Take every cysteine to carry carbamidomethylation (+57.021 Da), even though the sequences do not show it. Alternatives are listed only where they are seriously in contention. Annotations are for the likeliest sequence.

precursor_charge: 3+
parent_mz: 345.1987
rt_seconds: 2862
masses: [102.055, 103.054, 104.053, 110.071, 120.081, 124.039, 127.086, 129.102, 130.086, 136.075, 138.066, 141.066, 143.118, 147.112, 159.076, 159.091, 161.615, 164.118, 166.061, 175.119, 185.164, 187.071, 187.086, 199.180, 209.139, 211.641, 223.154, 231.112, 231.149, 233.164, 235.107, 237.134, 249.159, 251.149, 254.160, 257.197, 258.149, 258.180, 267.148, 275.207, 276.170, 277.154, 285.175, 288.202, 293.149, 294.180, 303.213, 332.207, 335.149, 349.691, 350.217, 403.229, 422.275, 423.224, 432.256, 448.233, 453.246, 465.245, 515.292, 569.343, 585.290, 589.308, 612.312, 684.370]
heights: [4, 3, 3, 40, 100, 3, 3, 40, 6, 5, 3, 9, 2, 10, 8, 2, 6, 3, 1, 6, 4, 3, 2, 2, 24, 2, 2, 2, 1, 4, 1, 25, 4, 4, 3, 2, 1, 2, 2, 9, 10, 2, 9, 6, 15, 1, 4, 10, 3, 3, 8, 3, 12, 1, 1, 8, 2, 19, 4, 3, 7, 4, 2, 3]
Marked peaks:
  147.11 y1 +K
  275.21 y2 +K
  422.28 y3 +F
  211.64 y3 2+
  569.34 y4 +F
  285.18 y4 2+
  684.37 y5 +D
  237.13 b2 +HV
  350.22 b3 +I
  465.25 b4 +D
  612.31 b5 +F
  129.10 y1-H2O
  130.09 y1-NH3
  257.20 y2-H2O
  258.18 y2-NH3
  332.21 b3-H2O
  209.14 a2
  276.17 int. FK
  110.07 imm H
  120.08 imm F
Sequence: HVIDFFKK
Reliability: 0.99
Mods: none | Precursor error: -1.3 ppm | Matched intensity: 68% | Measured neutral mass: 1032.574 Da

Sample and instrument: The sample originates from Homo sapiens. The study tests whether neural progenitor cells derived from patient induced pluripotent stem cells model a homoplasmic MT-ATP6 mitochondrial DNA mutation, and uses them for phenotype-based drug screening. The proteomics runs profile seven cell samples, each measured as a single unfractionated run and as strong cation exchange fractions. Conditions of this sample: method: strong cation exchange fractionation; extract: strong cation exchange peptide fraction; fraction: SCX fraction X. Cleavage enzyme: trypsin. The data were collected using HCD fragmentation.